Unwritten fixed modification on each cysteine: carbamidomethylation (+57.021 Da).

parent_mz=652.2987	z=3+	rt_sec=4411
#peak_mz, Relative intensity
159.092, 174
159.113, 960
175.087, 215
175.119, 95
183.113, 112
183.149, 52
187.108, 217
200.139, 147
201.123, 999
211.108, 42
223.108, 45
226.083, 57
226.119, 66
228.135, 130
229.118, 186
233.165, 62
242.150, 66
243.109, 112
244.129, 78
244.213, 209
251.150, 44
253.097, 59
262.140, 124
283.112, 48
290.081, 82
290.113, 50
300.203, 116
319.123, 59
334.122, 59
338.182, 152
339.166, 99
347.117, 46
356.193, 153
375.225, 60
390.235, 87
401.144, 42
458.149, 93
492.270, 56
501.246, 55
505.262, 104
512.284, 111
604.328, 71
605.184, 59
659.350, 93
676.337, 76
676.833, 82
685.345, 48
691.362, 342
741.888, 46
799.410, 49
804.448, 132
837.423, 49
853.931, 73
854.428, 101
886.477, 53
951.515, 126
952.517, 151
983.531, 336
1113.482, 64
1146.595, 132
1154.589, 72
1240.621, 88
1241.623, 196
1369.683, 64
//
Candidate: SVECWM[Oxidation]YPNLFHLDK
Estimated probability: 99%
Monoisotopic mass: 1953.8753 Da | Precursor error: -0.5 ppm | Intensity explained: 29% | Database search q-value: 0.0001 | From protein: 4-alpha-glucanotransferase (EHI_148560, C4LT26) | Position in protein: 466-480 | Species: Entamoeba histolytica
Fragment annotation: a_2 = 159.113 | y_8 = 983.531 | b_2 = 187.108 | imm. W = 159.092 | y_9 = 1146.595 | y_2 = 262.140 | y_4 = 512.284 | y_5 = 659.350 | y_2-H2O = 244.129 | y_3 = 375.225 | y_8++ = 492.270 | y_7 = 886.477

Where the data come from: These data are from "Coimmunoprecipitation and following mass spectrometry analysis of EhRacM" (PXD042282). The sample was obtained from Entamoeba histolytica HM-1:IMSS. The study asks which proteins bind the Rho small GTPase EhRacM, a negative regulator of macropinocytosis in Entamoeba histolytica. HA-tagged EhRacM and an empty HA vector (mock) were expressed in trophozoites, crosslinked, and immunoprecipitated with anti-HA. Three independent co-IP pairs were analysed by shotgun proteomics. Experimental condition: strain: HM-1:IMSS; material: trophozoites; genotype: empty vector (pEhEx-HA mock); treatment: DSP crosslinking; medium: BIS medium; extract: anti-HA co-immunoprecipitation eluate. enzyme=trypsin. Measurements were performed with Orbitrap Fusion Lumos as the instrument.